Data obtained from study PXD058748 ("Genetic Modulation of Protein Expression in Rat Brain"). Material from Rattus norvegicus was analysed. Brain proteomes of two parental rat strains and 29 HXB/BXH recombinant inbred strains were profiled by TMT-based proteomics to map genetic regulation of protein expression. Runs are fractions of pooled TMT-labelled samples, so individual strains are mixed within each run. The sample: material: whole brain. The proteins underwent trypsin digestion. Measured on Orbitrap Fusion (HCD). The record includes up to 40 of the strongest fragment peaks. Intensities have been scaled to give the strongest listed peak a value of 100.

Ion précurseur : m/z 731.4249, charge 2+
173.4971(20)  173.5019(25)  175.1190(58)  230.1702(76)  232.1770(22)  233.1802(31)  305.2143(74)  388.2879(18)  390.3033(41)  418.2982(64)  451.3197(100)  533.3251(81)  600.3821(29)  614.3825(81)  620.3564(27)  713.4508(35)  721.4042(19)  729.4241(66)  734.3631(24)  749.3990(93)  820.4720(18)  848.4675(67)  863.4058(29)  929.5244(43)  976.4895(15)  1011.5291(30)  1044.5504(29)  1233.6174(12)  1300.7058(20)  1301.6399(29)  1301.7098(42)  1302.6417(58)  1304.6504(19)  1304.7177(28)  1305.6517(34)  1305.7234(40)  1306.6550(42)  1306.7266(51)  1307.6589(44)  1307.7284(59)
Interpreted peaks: 451.3197 -> y1 +K(+304.21), 614.3825 -> y2 +Y, 713.4508 -> y3 +V, 929.5244 -> y5 +SE, 1044.5504 -> y6 +D, 418.2982 -> b1 +(+304.21)-I, 533.3251 -> b2 +D, 620.3564 -> b3 +S, 749.3990 -> b4 +E, 848.4675 -> b5 +V, 1011.5291 -> b6 +Y, 390.3033 -> a1, 721.4042 -> a4, 820.4720 -> a5, 305.2143 -> whole tag
Peptide candidates:
1) (+304.21)-IDSEVYK(+304.21) (confidence 99%)
PTMs: a TMTpro tag on the N-terminus and a TMTpro tag on K7
Theoretical neutral mass: 1460.8372 Da
Precursor mass error: -1.3 ppm
Matched intensity: 47%
Bonds covered: 6 of 6
Measured neutral mass: 1460.835 Da
Another precursor seems to contribute: (+304.21)-GGAEDELQALR [z=2] - 175.1190 -> y1, 600.3821 -> y5, 729.4241 -> y6, 734.3631 -> b5, 863.4058 -> b6, 976.4895 -> b7